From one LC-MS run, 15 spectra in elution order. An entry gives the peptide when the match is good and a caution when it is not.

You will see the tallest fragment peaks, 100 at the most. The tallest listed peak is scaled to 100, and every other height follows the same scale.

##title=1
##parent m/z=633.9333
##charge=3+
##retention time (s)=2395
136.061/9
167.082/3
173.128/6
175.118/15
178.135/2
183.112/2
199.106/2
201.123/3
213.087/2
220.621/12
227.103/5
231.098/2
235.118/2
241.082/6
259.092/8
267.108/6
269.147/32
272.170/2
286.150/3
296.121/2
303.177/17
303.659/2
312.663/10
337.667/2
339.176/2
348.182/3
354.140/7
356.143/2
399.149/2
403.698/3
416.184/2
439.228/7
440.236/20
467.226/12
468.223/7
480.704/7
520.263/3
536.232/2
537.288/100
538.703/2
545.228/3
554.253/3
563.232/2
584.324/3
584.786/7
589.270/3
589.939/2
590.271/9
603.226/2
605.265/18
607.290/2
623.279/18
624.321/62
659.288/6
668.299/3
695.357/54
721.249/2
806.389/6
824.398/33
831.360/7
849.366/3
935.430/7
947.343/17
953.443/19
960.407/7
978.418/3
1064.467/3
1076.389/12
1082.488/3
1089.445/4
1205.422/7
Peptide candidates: {"LSEHSS(ph)PEEEASPHQR": "90%", "LSEHS(ph)SPEEEASPHQR": "5%"}
Calculated mass: 1898.7796 Da | Explained intensity: 86% | Source protein: Protein phosphatase 1 regulatory subunit 1B (PPP1R1B, A0A5F8AVN2)
Peaks accounted for under the best match:
537.288,y4
624.321,y5
695.357,y6
824.398,y7
269.147,y4²⁺
440.236,y3
953.443,y8
623.279,b6-H3PO4
947.343,b8
303.177,y2
175.118,y1
220.621,y3²⁺
1076.389,b9
467.226,b4
312.663,y5²⁺
590.271,y10²⁺
259.092,int. EE
468.223,y8-H2O²⁺
1205.422,b10
439.228,a4
935.430,y8-H2O
354.140,int. SEH
241.082,int. EE-H2O
173.128,a2
806.389,y7-H2O
267.108,int. EH
227.103,int. PE
348.182,y6²⁺
1064.467,y9-H2O
520.263,y4-NH3
554.253,b5
668.299,y12-H3PO4²⁺
201.123,b2
978.418,b9-H3PO4
286.150,y2-NH3
849.366,b8-H3PO4
1082.488,y9
403.698,y7-H2O²⁺
199.106,int. PE-CO
721.249,b6
339.176,y6-H2O²⁺
538.703,b9²⁺
607.290,y5-NH3
183.112,b2-H2O
603.226,b10²⁺
303.659,y5-H2O²⁺
235.118,int. PH
356.143,int. PEE
231.098,int. EE-CO

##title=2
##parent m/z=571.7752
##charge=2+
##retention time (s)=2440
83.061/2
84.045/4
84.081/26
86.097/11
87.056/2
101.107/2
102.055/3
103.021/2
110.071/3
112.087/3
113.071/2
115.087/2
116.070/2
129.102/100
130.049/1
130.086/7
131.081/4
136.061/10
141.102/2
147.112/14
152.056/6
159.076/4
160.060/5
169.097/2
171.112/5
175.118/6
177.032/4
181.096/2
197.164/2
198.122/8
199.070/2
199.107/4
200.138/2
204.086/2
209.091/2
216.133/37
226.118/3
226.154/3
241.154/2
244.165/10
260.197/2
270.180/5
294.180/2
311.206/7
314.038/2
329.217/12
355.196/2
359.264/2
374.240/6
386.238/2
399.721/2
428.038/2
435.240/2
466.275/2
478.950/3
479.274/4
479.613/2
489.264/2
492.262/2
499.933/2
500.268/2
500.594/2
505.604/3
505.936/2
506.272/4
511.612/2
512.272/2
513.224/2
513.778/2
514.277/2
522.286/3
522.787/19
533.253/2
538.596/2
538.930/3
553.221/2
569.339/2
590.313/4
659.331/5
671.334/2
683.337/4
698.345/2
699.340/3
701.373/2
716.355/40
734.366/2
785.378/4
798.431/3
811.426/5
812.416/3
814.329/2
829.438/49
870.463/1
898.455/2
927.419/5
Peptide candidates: {"SKIGS(ph)TDNIK": "95%"}
Calculated mass: 1141.5380 Da | Explained intensity: 67%
Peaks accounted for:
129.102,y1-H2O
829.438,y8-H3PO4
716.355,y7-H3PO4
216.133,b2
84.081,immonium K-NH3
522.787,p-H3PO4²⁺
147.112,y1
329.217,b3
86.097,immonium L/I
198.122,b2-H2O
311.206,b3-H2O
130.086,y1-NH3
374.240,y3
659.331,y6-H3PO4
927.419,y8
171.112,int. IG
479.274,y9-H3PO4²⁺
590.313,y5
785.378,b8-H3PO4
199.107,b2-NH3
898.455,b9-H3PO4
260.197,y2
489.264,y4
671.334,b7-H3PO4
87.056,immonium N
814.329,y7
101.107,immonium K
386.238,b4

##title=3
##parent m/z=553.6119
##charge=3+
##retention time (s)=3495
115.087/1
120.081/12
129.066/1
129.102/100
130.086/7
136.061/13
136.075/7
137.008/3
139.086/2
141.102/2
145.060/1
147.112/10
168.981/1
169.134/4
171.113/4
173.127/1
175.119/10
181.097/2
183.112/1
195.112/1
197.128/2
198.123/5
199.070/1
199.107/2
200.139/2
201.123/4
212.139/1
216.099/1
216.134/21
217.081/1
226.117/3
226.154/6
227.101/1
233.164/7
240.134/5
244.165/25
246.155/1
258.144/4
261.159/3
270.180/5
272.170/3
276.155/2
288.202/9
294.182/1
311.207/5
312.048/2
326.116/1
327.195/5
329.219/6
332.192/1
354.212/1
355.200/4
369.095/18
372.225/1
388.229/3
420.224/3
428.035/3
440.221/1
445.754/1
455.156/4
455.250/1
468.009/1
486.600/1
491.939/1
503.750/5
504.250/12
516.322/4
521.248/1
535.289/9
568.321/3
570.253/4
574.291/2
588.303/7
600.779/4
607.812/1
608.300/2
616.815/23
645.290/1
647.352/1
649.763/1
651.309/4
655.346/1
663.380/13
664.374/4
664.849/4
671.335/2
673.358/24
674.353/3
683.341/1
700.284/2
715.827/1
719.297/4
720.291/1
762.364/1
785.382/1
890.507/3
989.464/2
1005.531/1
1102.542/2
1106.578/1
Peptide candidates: {"SKIGS(ph)TDNIKYQPK": "90%", "SKIGST(ph)DNIKYQPK": "10%"}
Calculated mass: 1657.8077 Da | Explained intensity: 56%
Peaks accounted for under the best match:
129.102,y1-H2O
244.165,y2
673.358,y12-H3PO4²⁺
616.815,y11-H3PO4²⁺
216.134,b2
663.380,y5
147.112,y1
535.289,y4
130.086,y1-NH3
588.303,y10-H3PO4²⁺
136.075,immonium Y
329.219,b3
226.154,y2-H2O
198.123,b2-H2O
311.207,b3-H2O
355.200,y3-NH3
420.224,int. KYQ
890.507,y7
199.107,b2-NH3
671.335,b7-H3PO4
332.192,y5²⁺
372.225,y3
1106.578,y9
1005.531,y8
445.754,y7²⁺
785.382,b8-H3PO4
354.212,y3-H2O

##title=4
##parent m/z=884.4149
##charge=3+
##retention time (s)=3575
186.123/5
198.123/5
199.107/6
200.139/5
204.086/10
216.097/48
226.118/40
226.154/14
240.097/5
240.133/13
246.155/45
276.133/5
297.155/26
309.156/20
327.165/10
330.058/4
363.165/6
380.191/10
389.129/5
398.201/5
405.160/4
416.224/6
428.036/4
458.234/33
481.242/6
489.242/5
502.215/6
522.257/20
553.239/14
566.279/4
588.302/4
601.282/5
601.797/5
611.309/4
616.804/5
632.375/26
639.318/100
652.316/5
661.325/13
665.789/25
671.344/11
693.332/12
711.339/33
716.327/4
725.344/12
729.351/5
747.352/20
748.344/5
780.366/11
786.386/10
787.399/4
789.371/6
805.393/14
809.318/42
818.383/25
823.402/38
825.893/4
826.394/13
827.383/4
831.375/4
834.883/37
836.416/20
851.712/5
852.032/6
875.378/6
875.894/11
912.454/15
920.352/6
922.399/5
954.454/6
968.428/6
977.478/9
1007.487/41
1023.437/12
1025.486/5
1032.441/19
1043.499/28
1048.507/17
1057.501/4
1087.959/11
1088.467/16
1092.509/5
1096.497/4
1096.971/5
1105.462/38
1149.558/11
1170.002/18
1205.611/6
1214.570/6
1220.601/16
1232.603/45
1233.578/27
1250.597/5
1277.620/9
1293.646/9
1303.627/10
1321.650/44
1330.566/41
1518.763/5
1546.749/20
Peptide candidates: {"VRGGGPDPSPGATATPGAPAQPSS(ph)PDAR": "80%", "VRGGGPDPSPGATATPGAPAQPS(ph)SPDAR": "10%"}
Source protein: Zinc finger and BTB domain-containing protein 7A (ZBTB7A, A0A5F7ZTU9)
Peaks accounted for under the best match:
639.318,b7
246.155,y2
1232.603,y13-H3PO4
1321.650,b15
809.318,y7
1007.487,y10-H3PO4
1330.566,y13
226.118,int. QP
1105.462,y10
823.402,b9
458.234,y4
711.339,y7-H3PO4
297.155,int. PAQ
665.789,y13²⁺
1546.749,b18
1170.002,y25²⁺
1048.507,b12
1220.601,b14
553.239,y10²⁺
805.393,b9-H2O
240.133,int. APA
661.325,b15²⁺
1149.558,b13
1303.627,b15-H2O
327.165,int. PGAT
977.478,b11
1293.646,a15
199.107,int. TP
481.242,int. PAQPS
920.352,y8-NH3
1092.509,y24-H3PO4²⁺
1518.763,a18
729.351,b17-H2O²⁺
489.242,b11²⁺
616.804,y13-H3PO4²⁺
198.123,int. QP-CO
652.316,b15-H2O²⁺
601.797,b14-H2O²⁺
398.201,int. PGATA
405.160,y7²⁺
566.279,b13-H2O²⁺

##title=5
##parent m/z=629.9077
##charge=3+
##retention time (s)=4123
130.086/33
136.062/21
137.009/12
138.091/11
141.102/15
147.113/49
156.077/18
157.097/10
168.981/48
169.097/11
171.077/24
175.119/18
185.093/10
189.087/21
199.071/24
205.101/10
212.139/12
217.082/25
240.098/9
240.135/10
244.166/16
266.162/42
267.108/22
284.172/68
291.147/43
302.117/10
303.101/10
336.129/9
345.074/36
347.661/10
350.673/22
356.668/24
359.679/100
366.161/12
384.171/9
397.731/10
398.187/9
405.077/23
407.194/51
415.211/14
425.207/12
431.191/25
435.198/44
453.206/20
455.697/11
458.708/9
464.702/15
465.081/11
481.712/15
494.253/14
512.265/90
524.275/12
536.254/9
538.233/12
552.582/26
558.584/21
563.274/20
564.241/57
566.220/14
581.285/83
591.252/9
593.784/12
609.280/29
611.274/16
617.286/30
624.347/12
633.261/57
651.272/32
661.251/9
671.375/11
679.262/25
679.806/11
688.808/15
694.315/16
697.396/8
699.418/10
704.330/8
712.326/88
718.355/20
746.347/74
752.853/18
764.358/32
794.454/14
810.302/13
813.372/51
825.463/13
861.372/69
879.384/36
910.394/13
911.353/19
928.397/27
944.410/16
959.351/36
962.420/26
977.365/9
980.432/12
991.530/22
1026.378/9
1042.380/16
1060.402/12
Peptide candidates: {"ESVHES(ph)IDTMS(ph)PMHK": "98%"}
Calculated mass: 1886.6981 Da | Explained intensity: 49%
Peaks accounted for:
512.265,y4
712.326,y6-H3PO4
581.285,y5-H3PO4
284.172,y2
564.241,b5-H2O
407.194,y7-H3PO4²⁺
813.372,y7-H3PO4
147.113,y1
435.198,b4-H2O
291.147,y5-H3PO4²⁺
266.162,y2-H2O
879.384,b8-H3PO4
959.351,b8-H2O
130.086,y1-NH3
764.358,b7-H3PO4
651.272,b6-H3PO4
928.397,y8-H3PO4
679.262,y5
217.082,b2
199.071,b2-H2O
356.668,y6-H3PO4²⁺
267.108,int. HE
189.087,a2
453.206,b4
911.353,y7
464.702,y8-H3PO4²⁺
415.211,y3
494.253,y4-H2O
810.302,y6
366.161,int. PMH
980.432,b9-H3PO4
1060.402,b9-H2O
977.365,b8
398.187,y3-NH3
661.251,y5-H2O
1026.378,y8

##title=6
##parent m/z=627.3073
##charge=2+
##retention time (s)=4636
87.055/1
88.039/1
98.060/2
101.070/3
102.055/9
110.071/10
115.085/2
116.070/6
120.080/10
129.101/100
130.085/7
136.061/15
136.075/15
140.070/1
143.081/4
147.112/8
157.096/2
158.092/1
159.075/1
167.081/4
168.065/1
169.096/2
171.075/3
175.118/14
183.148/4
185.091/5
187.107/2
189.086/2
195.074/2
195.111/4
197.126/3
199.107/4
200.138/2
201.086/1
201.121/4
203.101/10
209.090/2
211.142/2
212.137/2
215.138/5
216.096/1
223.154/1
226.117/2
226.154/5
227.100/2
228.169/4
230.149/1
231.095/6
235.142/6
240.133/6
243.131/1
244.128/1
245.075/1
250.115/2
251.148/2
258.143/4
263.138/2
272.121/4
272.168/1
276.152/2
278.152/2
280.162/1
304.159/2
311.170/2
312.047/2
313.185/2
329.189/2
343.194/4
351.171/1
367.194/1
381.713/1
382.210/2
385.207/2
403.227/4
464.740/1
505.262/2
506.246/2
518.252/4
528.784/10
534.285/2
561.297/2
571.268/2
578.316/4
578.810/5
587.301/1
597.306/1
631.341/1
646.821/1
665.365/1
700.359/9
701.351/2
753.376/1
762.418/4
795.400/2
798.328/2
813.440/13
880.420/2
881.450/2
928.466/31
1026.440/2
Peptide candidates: {"VKDIS(ph)IDVER": "90%"}
Calculated mass: 1252.6064 Da | Explained intensity: 25%
Peaks accounted for:
928.466,y8-H3PO4
175.118,y1
813.440,y7-H3PO4
528.784,y9-H3PO4²⁺
102.055,immonium E
700.359,y6-H3PO4
578.316,p-H3PO4²⁺
403.227,y3
228.169,b2
343.194,b3
518.252,y4
211.142,b2-NH3
798.328,y6
304.159,y2
1026.440,y8
631.341,y5
158.092,y1-NH3
464.740,y8-H3PO4²⁺
88.039,immonium D

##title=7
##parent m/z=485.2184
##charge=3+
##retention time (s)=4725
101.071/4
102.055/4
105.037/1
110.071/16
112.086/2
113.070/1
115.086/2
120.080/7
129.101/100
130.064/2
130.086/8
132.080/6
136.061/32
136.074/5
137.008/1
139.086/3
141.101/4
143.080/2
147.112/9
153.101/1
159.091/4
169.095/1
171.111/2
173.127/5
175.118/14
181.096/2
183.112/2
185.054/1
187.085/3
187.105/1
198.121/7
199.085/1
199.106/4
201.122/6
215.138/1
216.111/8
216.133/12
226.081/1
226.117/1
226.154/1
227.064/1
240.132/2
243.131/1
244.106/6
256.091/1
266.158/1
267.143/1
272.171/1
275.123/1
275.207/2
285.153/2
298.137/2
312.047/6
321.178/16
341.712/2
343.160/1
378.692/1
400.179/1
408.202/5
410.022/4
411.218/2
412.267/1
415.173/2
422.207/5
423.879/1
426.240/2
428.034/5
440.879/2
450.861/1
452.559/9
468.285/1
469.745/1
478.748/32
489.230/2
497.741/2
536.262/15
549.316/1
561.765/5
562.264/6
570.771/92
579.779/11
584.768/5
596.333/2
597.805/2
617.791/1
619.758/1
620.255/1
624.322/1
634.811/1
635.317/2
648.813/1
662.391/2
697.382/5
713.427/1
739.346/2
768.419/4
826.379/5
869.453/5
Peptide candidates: {"SKS(ph)DLSDRYFR": "90%"}
Calculated mass: 1452.6399 Da | Explained intensity: 43%
Peaks accounted for:
570.771,y9-H3PO4²⁺
478.748,y7²⁺
321.178,y4²⁺
536.262,y8²⁺
175.118,y1
216.133,b2
452.559,p-H3PO4³⁺
120.080,immonium F
198.121,b2-H2O
201.122,int. LS
826.379,y6-NH3
422.207,y6²⁺
173.127,int. LS-CO
136.074,immonium Y
199.106,b2-NH3
285.153,b3-H3PO4
739.346,y5-NH3
183.112,int. LS-H2O
112.086,immonium R-NH3
143.080,b3-H3PO4²⁺
624.322,y4-NH3
378.692,y5²⁺
400.179,b4-H3PO4
620.255,y9²⁺+i
469.745,y7-H2O²⁺
619.758,y9²⁺

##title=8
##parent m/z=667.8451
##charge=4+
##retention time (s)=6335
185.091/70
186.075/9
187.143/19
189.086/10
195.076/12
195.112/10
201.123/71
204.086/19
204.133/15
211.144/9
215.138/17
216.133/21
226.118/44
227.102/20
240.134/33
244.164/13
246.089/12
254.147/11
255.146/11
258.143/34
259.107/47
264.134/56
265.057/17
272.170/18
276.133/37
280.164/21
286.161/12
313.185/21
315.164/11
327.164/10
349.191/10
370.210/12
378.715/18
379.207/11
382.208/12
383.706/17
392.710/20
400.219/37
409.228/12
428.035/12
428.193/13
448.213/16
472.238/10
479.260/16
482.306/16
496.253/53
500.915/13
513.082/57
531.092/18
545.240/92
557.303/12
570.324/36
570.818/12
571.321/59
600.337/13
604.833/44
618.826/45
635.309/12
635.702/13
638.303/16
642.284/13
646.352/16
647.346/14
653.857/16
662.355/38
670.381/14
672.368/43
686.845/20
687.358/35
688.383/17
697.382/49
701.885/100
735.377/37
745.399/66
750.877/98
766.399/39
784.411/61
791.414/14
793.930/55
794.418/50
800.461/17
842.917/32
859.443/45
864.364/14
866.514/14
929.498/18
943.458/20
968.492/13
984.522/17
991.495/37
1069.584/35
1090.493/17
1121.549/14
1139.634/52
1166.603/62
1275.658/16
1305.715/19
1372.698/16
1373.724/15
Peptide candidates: {"LSPSKSPSLSPSPPS(ph)PLEKTPLGER": "99%"}
Calculated mass: 2667.3521 Da | Explained intensity: 38%
Peaks accounted for:
701.885,y13-H3PO4²⁺
750.877,y13²⁺
201.123,b2
745.399,y14-H3PO4²⁺
784.411,b8
571.321,y5
793.930,y15-H3PO4²⁺
1139.634,y10
697.382,b7
604.833,y11-H3PO4²⁺
672.368,y6
766.399,b8-H2O
400.219,int. SPSK
570.324,y10²⁺
842.917,y15²⁺
313.185,int. PSK
280.164,b3-H2O
392.710,b8²⁺
1305.715,y12-H3PO4
929.498,y8
984.522,b10
383.706,b8-H2O²⁺
800.461,y7
600.337,b6
500.915,y13³⁺
286.161,y5²⁺
349.191,b7²⁺

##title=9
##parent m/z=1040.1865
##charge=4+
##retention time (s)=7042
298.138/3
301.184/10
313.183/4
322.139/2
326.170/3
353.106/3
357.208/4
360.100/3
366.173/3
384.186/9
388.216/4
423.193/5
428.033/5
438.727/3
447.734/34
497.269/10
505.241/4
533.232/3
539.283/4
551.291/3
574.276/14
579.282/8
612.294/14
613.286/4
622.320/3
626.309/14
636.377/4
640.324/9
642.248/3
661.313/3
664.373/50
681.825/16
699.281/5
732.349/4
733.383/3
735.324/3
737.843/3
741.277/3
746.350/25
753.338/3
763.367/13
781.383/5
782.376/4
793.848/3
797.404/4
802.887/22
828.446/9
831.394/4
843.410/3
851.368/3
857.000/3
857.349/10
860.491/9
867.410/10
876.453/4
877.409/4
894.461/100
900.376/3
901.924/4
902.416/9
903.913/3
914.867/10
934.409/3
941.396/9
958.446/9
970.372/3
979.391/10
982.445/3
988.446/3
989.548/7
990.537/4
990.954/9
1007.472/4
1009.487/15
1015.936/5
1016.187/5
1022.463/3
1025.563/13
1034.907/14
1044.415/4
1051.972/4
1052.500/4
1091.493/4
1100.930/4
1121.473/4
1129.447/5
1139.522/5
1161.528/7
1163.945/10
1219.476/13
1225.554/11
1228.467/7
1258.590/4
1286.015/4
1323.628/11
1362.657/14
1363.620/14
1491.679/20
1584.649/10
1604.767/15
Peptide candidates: {"LKDLGHPVEEEDELES(ph)GDQEDEDDESEDPGKDLDHI": "90%"}
Calculated mass: 4156.6918 Da | Explained intensity: 64%
Peaks accounted for:
894.461,y8
664.373,b6
447.734,y8²⁺
746.350,b13²⁺
802.887,b14²⁺
1491.679,b13
681.825,b12²⁺
1604.767,b14
1009.487,y9
626.309,int. PGKDLD
1362.657,b12
612.294,y5
1034.907,y18-NH3²⁺
1225.554,y11
1584.649,y14
867.410,b15²⁺
1163.945,y21-H3PO4²⁺
857.349,y15²⁺
497.269,y4
979.391,y17²⁺
914.867,y16²⁺
384.186,y3
860.491,b8
1228.467,y22-H3PO4²⁺
989.548,b9
423.193,int. DLGH
1129.447,y20²⁺
699.281,int. PVEEED
876.453,y8-H2O
357.208,b3
613.286,y11²⁺
1100.930,y19²⁺
636.377,a6
797.404,y7
901.924,b16-H3PO4²⁺
1051.972,b19-H3PO4²⁺
505.241,y9²⁺
970.372,y17-H2O²⁺
737.843,b13-NH3²⁺
366.173,y3-H2O
735.324,y13²⁺
438.727,y8-H2O²⁺
360.100,int. DED
326.170,int. PVE

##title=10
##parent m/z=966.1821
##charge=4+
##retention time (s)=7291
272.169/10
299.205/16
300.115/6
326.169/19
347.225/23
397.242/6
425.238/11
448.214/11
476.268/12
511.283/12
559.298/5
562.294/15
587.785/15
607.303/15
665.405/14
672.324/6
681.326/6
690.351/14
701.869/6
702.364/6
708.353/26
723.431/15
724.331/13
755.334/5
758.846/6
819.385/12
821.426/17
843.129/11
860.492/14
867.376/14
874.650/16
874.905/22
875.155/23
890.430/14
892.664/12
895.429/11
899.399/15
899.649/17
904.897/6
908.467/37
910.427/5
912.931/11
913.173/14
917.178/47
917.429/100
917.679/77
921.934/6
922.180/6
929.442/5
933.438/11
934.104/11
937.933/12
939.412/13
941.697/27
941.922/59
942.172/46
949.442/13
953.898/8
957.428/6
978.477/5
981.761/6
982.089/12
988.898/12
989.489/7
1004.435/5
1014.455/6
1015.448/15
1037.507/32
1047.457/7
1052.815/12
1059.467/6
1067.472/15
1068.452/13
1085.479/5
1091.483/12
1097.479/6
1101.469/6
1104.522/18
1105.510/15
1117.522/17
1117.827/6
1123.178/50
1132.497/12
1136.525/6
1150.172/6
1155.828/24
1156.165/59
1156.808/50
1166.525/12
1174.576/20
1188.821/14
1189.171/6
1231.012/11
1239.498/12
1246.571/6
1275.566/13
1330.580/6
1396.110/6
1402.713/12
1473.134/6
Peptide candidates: {"VAKPDLVHQEAVDKEES(ph)YES(ph)SGEHESLTMESLK": "80%", "VAKPDLVHQEAVDKEES(ph)YESS(ph)GEHESLTMESLK": "10%", "none of these": "10%"}
Peaks accounted for under the best match:
908.467,y8
1037.507,y9
708.353,y6
347.225,y3
1174.576,y10
326.169,int. PDL
821.426,b15-H2O²⁺
299.205,b3
562.294,int. PDLVH
723.431,b7
607.303,y5
587.785,y10²⁺
860.492,b8
690.351,y6-H2O
724.331,y13²⁺
476.268,y4
1402.713,b13
511.283,b5
425.238,int. PDLV
953.898,y16²⁺
702.364,b13²⁺+i
904.897,y16-H3PO4²⁺
758.846,y14-H3PO4²⁺
701.869,b13²⁺
559.298,b10²⁺

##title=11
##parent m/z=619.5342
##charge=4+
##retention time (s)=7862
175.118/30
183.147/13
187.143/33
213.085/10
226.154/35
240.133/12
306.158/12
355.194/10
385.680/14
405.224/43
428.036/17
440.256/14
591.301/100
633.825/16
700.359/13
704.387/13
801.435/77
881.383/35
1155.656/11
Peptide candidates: {"TIRS(ph)PYT(ph)PDEPKEPIWVMR": "70%", "T(ph)IRSPYT(ph)PDEPKEPIWVMR": "10%", "TIRS(ph)PY(ph)TPDEPKEPIWVMR": "10%"}
Peaks accounted for under the best match:
591.301,y4
801.435,y6
405.224,y3
881.383,b7-H3PO4
226.154,int. PK
187.143,a2
175.118,y1
633.825,y10-H2O²⁺
440.256,b4-H3PO4
704.387,y5
700.359,y11²⁺
306.158,y2
213.085,int. PD
355.194,int. EPK

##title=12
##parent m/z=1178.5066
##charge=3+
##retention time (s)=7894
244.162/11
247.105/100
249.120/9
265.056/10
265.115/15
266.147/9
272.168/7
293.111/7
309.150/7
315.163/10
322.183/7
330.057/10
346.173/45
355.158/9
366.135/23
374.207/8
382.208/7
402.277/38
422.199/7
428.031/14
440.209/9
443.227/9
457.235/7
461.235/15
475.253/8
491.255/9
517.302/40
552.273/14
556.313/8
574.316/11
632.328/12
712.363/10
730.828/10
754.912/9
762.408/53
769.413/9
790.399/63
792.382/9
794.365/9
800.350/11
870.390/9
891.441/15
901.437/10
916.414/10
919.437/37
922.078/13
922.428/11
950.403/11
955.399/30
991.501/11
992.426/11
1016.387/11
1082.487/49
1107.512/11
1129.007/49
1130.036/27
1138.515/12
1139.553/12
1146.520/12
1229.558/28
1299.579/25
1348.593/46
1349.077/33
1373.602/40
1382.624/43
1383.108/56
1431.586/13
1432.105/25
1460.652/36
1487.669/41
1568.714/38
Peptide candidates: {"YTVPLPS(ph)PVQDSENLS(ph)GESGSFYEGTDDKVR": "60%", "YTVPLPS(ph)PVQDS(ph)ENLSGESGSFYEGTDDKVR": "20%", "YTVPLPSPVQDS(ph)ENLS(ph)GESGSFYEGTDDKVR": "10%"}
Peaks accounted for under the best match:
247.105,b2-H2O
790.399,y7
346.173,b3-H2O
517.302,y4
402.277,y3
919.437,y8
1460.652,y13
1229.558,y10
1299.579,y11-NH3
265.115,b2
461.235,b4
1431.586,y26-H3PO4²⁺
632.328,y5
574.316,b5
730.828,y13²⁺
265.056,int. PS(ph)
443.227,b4-H2O
440.209,int. PVQD
556.313,b5-H2O
293.111,int. YE

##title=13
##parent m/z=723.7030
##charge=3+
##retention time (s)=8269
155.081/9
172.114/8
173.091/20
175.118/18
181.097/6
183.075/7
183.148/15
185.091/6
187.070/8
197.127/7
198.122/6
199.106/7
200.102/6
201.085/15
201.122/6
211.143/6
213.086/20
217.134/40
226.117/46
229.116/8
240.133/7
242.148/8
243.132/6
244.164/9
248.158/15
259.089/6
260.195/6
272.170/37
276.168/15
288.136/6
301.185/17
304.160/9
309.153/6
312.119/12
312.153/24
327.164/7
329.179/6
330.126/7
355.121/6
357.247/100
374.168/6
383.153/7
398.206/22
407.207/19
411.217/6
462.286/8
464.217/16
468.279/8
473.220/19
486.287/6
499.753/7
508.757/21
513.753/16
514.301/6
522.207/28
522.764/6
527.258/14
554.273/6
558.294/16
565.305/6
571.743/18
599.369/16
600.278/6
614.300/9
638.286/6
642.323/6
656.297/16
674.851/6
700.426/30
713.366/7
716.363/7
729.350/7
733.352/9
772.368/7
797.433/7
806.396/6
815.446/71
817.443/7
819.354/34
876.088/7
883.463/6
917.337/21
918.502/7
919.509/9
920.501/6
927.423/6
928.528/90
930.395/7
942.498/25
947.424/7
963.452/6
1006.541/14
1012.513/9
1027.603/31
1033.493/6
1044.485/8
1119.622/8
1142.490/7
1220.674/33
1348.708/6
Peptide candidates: {"(pyro)-QSSVKHT(ph)PDVVLDTLEPLK": "75%", "(pyro)-QS(ph)SVKHTPDVVLDTLEPLK": "15%", "(pyro)-QSS(ph)VKHTPDVVLDTLEPLK": "10%"}
Source protein: SLIT-ROBO Rho GTPase-activating protein 2 (SRGAP2, G7MER6)
Peaks accounted for under the best match:
357.247,y3
928.528,y8
815.446,y7
1027.603,y9
700.426,y6
522.207,b9²⁺
942.498,y16²⁺
312.153,int. PDV
473.220,b9-H3PO4²⁺
571.743,b10²⁺
599.369,y5
733.352,b7-H3PO4
468.279,y4-H2O
1142.490,b10
797.433,y7-H2O
522.764,b10-H3PO4²⁺
260.195,y2
411.217,int. PDVV
514.301,y9²⁺
486.287,y4

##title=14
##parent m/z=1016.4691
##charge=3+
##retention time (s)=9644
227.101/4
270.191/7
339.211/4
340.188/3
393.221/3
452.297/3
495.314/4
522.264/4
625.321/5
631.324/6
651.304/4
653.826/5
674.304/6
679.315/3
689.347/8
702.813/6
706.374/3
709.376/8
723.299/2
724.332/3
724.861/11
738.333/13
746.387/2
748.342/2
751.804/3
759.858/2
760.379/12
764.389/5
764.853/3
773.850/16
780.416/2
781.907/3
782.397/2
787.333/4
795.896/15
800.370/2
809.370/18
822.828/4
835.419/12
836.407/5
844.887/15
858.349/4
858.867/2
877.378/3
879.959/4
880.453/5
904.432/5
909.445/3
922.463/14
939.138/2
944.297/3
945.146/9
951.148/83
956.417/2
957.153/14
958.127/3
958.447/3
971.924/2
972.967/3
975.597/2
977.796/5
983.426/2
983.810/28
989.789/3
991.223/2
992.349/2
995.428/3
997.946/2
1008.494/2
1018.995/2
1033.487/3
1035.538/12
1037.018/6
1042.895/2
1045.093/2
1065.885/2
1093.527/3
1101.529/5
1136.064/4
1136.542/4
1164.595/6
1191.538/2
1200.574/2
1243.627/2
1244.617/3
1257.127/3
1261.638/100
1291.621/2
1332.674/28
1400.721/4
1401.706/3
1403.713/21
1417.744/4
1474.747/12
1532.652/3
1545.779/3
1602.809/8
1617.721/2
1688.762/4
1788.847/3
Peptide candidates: {"RLS(ph)LES(ph)EGAGEGAAAAPELSALEEAFRR": "90%"}
Calculated mass: 3046.3798 Da | Explained intensity: 15%
Peaks accounted for:
983.810,p-H3PO4³⁺
709.376,y12²⁺
270.191,b2
1037.018,y21²⁺
880.453,y17²⁺+i
1101.529,y22²⁺
1400.721,y12-NH3
879.959,y17²⁺
1136.542,b23-H3PO4²⁺
1417.744,y12
339.211,b3-H3PO4
1136.064,y23-H3PO4²⁺
679.315,b5
1257.127,y25-H3PO4²⁺
452.297,b4-H3PO4
1532.652,b16-H3PO4
877.378,b7-H3PO4
1008.494,y20²⁺
748.342,b6-H3PO4
780.416,y14²⁺
1200.574,y24-H3PO4²⁺

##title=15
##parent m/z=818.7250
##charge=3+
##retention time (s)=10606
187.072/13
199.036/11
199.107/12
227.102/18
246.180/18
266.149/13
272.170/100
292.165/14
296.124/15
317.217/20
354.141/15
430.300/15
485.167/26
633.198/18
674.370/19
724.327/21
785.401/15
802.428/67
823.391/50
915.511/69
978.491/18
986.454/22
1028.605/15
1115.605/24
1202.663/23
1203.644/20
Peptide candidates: {"ADEGKKETS(ph)PESSLIQDEIAVK": "75%", "ADEGKKET(ph)SPESSLIQDEIAVK": "10%", "none of these": "15%"}
Peaks accounted for under the best match:
915.511,y8
802.428,y7
1202.663,y11
317.217,y3
674.370,y6
246.180,y2
227.102,int. PE
1028.605,y9
430.300,y4
785.401,y7-NH3
187.072,b2
199.107,int. PE-CO

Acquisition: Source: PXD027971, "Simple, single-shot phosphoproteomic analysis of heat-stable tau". Organisms in this study: Macaca mulatta and Rattus norvegicus. Recorded for this sample: material: dorsolateral prefrontal cortex; time: 25.3 years of age; age group: aged; extract: heat-stable fraction, TiO2 phosphopeptide enrichment. Protease for the digest: trypsin. Which instrument? Q Exactive.